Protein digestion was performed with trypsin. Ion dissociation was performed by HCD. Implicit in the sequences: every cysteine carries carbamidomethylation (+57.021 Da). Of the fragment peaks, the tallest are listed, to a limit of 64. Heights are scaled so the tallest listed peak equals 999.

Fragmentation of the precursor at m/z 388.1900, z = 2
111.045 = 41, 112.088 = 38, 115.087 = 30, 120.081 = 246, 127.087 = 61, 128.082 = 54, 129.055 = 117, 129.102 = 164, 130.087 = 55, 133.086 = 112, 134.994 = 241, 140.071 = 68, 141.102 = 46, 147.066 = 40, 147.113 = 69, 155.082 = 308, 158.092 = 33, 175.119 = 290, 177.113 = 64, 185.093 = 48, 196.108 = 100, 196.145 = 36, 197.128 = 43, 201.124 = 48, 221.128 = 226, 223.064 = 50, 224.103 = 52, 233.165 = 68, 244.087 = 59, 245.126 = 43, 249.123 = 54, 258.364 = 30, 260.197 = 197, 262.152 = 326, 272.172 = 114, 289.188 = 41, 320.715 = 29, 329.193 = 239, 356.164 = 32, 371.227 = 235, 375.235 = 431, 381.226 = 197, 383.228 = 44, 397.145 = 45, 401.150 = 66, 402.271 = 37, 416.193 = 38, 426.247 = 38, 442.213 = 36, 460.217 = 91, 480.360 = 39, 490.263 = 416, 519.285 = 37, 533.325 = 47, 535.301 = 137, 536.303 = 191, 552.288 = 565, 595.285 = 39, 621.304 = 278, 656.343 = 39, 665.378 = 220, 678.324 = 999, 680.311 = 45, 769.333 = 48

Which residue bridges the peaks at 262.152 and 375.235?
With a residue mass of 113.084, leucine or isoleucine (L/I) matches the gap of 113.083.

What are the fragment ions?
175.119 [y1], 262.152 [y2], 375.235 [y3], 490.263 [y4], 621.304 [y5], 678.324 [y6], 155.082 [b2], 401.150 [b4], 158.092 [y1-NH3], 245.126 [y2-NH3], 127.087 [a2], 112.088 [immonium R-NH3]

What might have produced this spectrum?
PGMDLSR, 0.90

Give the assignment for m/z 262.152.
Ion: y2. m/z: 262.152. Corresponds to the last 2 residues (SR), charge 1+.